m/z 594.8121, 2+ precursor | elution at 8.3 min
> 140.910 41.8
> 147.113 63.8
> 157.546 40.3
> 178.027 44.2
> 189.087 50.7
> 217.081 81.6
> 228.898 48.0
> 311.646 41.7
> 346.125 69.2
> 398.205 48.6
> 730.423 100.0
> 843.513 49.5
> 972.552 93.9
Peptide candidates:
* SEELINRAEK (very likely)
PTMs: none; Monoisotopic mass: 1187.6146 Da; Precursor error: -4.2 ppm; Explained intensity: 66%; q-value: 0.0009; Source protein: Acetylornithine aminotransferase (argD, A0A4P9C4Y5); Taxon: Eubacterium maltosivorans; Order not shown by the fragments: S1-E2, I5-E9
Ion assignments:
147.113 → y1
189.087 → a2
217.081 → b2
346.125 → b3
730.423 → y6
843.513 → y7
972.552 → y8

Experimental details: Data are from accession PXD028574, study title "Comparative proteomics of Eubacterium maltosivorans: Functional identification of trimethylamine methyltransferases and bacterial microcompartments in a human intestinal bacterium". Sample from Eubacterium maltosivorans. Eubacterium maltosivorans, a human gut bacterium, was grown on different quaternary amines (carnitine, choline, betaine) and a further condition to identify proteins such as trimethylamine methyltransferases and bacterial microcompartment proteins involved in their degradation. Each condition was done in two biological replicates and analysed by shotgun proteomics. The proteins underwent trypsin digestion. Mass spectrometer: Orbitrap Exploris 480. Fragmentation method: HCD.